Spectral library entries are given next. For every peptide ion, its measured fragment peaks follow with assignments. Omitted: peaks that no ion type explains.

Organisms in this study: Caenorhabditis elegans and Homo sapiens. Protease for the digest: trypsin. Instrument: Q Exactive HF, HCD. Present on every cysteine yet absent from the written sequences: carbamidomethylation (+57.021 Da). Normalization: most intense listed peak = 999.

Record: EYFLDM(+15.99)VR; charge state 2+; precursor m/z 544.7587
(84.045 60)[imm(E-H2O)] (86.097 999)[imm(L/I)] (88.040 36)[imm(D)] (102.056 65)[a1] (120.081 801)[imm(F)]
(136.076 305)[imm(Y)] (158.093 23)[y1-NH3] (175.119 175)[y1] (257.162 21)[y2-NH3] (265.118 398)[a2]
(274.189 37)[y2] (275.101 50)[b2-H2O] (293.113 112)[b2] (357.224 98)[y3-CH4SO] (421.224 75)[y3]
(472.251 185)[y4-CH4SO] (536.251 211)[y4] (585.338 185)[y5-CH4SO] (649.333 184)[y5] (732.408 215)[y6-CH4SO]
(796.398 87)[y6]
P(correct): 0.99

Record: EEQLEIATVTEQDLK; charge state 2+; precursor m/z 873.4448
(129.102 417)[y1-H2O] (130.087 215)[y1-NH3] (147.113 503)[y1] (231.098 128)[a2] (241.082 362)[b2-H2O]
(259.093 149)[b2] (260.197 247)[y2] (369.140 999)[b3-H2O] (371.191 153)[int. EQL] (375.222 141)[y3]
(387.149 509)[b3] (474.184 147)[int. TEQD] (482.226 174)[b4-H2O] (500.237 232)[b4] (503.284 233)[y4]
(611.272 165)[b5-H2O] (629.268 121)[b5] (632.325 177)[y5] (733.374 397)[y6] (832.446 126)[y7]
(933.488 519)[y8] (986.509 166)[y9-H2O] (1004.528 709)[y9] (1117.606 390)[y10] (1246.649 338)[y11]
(1359.735 250)[y12]
P(correct): 0.99